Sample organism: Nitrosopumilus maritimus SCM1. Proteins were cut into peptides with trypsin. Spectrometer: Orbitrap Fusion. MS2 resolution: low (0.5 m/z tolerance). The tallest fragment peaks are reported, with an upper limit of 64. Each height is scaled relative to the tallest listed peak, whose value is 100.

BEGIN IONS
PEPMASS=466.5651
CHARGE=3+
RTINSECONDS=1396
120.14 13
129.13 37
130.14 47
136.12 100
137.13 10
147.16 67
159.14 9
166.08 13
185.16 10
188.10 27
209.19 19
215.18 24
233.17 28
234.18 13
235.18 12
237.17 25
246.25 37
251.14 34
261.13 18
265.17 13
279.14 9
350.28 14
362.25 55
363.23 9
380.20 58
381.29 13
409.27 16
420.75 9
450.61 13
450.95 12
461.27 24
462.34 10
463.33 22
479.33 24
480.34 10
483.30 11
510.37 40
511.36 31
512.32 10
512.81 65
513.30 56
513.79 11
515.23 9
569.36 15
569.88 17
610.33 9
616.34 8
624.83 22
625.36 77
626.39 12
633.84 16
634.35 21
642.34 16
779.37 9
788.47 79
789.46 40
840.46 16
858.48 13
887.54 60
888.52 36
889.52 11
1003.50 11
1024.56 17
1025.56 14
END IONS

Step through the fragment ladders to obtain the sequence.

Charge 3+ and m/z 466.5651 put the neutral mass of the precursor at 1396.673 Da.

y series | from C-terminus | start H2O + H+ (19.018):
y1 147.16: +128.14 = K/Q
y2 246.25: +99.09 = V
y3 409.27: +163.02 = Y
y4 510.37: +101.10 = T
y5 625.36: +114.99 = D
y6 788.47: +163.11 = Y
y7 887.54: +99.07 = V
y8 1024.56: +137.02 = H
How far from the last y ion to MH+? 373.12 = a gap of unknown composition

Stepping through the b ions from the N-terminus, beginning from a proton (1.007):
b2 261.13: +260.12 = a gap that could be E + M, or F + L/I, or L/I + M(+15.99), or P + Y
b? 610.33: +349.20 = a gap that could be W + Y

b 261.13 plus y 1024.56 differs from the neutral mass plus two protons by 113.00 = L/I

From these steps alone: {260.12}LHVYDTYV(K/Q). Mass does not tell L from I, so L stands for either.

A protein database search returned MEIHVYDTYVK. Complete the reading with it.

ME accounts for the 260.12 gap (calc. 260.083).
Calculated mass 1396.670 Da; observed 1396.673 Da.

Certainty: 99%
Peak annotations: Y immonium 136.12, y6 788.47, y5 625.36, y1 147.16, y8^2 512.81, y7 887.54, y9^3 380.20, y1-NH3 130.14, y6 M+1 789.46, y4 510.37, y1-H2O 129.13, y2 246.25, y7 M+1 888.52, a2 233.17, b2 261.13, y8 1024.56, y10^2 633.84, y3 409.27, y9^2 569.36, y8 M+1 1025.56, a4 483.30, b5 610.33